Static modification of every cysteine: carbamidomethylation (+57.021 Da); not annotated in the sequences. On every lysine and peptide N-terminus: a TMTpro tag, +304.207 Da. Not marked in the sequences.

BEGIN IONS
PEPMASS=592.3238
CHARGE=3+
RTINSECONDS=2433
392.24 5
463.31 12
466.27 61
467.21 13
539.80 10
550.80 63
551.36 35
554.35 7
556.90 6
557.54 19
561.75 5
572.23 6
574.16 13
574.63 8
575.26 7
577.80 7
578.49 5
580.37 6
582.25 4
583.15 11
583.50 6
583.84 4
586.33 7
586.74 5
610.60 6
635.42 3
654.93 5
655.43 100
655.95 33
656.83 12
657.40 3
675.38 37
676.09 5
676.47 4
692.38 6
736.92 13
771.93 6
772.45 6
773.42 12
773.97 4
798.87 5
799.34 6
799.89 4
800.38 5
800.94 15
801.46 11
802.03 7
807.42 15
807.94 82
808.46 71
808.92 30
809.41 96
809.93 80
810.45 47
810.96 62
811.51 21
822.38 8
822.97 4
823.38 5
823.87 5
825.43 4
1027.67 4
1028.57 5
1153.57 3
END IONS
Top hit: SAPDKSDYQR
Estimated confidence: 99%
Modifications: only the fixed ones; Molecular formula: C64[13C]14H125N17[15N]4O25; Precursor error: -0.6 ppm; Bonds covered: 7 of 9; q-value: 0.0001; Source protein: Protein serine/threonine kinase (KY5_4700, A0A291QDS2); Location: 685-694; Measured neutral mass: 1773.950 Da; Order not shown by the fragments: P3-D4, S6-D7
Ion assignments: 392.24 (b1), 463.31 (b2), 466.27 (y3), 467.21 (y3 13C), 550.80 (y6 2+), 554.35 (b5 2+), 655.43 (b7 2+), 675.38 (b4), 692.38 (y9 2+), 736.92 (b8 2+), 800.94 (b9 2+)

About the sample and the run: Species of origin: Streptomyces formicae. Enzymatic digestion was performed using trypsin. Mass spectrometer Orbitrap Eclipse, fragmentation CID. Fragment tolerance: 0.5 m/z.